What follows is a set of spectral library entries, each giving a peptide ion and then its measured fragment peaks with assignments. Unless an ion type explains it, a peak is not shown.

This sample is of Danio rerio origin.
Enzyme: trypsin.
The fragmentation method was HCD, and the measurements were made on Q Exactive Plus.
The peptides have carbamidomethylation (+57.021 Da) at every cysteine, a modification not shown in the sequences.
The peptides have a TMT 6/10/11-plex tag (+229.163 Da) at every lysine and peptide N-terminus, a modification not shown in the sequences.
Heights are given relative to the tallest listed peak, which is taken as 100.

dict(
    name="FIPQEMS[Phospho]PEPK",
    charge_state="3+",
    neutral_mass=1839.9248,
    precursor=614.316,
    peakList={102.055: (5, "imm E"), 104.053: (4, "imm M"), 120.080: (5, "imm F"), 199.107: (10, "internal-PE-CO"), 226.118: (7, "internal-PQ"), 227.101: (12, "internal-PE"), 230.169: (17, "cleaved tag"), 237.167: (17, "y2++"), 341.208: (2, "y4-H2O++"), 349.241: (4, "a1"), 350.213: (3, "y4++"), 355.159: (5, "internal-PQE"), 376.274: (20, "y1"), 377.236: (20, "b1"), 384.723: (5, "y5-H3PO4++"), 450.243: (7, "y6-H3PO4++"), 462.325: (7, "a2"), 473.326: (100, "y2"), 490.320: (68, "b2"), 584.356: (10, "y3-H2O"), 587.371: (2, "b3"), 602.367: (8, "y3"), 687.434: (4, "a4"), 699.420: (9, "y4"), 715.430: (20, "b4"), 768.442: (3, "y5-H3PO4"), 816.478: (5, "a5"), 827.445: (2, "b5-NH3"), 844.472: (20, "b5"), 899.484: (5, "y6-H3PO4"), 975.510: (2, "b6"), 1028.520: (2, "y7-H3PO4"), 1044.530: (8, "b7-H3PO4")}
)
Confidence: high

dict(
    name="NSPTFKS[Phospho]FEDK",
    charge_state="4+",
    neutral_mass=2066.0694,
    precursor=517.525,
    peakList={102.055: (6, "imm E"), 120.081: (100, "imm F"), 230.170: (52, "cleaved tag"), 246.154: (4, "y2++"), 344.212: (18, "b1"), 376.275: (71, "y1"), 403.251: (15, "a2"), 413.234: (11, "b2-H2O"), 431.245: (100, "b2"), 491.302: (79, "y2"), 505.335: (15, "internal-FK"), 567.339: (10, "b6++"), 597.350: (44, "y6-H3PO4++"), 601.348: (10, "a4"), 601.849: (31, "b7-H3PO4++"), 602.337: (24, "y3-H2O"), 611.334: (24, "b4-H2O"), 620.344: (40, "y3"), 629.344: (32, "b4"), 670.883: (40, "y7-H3PO4++"), 675.386: (11, "b8-H3PO4++"), 721.410: (16, "y8-H3PO4++"), 836.435: (6, "y5-H3PO4")}
)
Confidence: high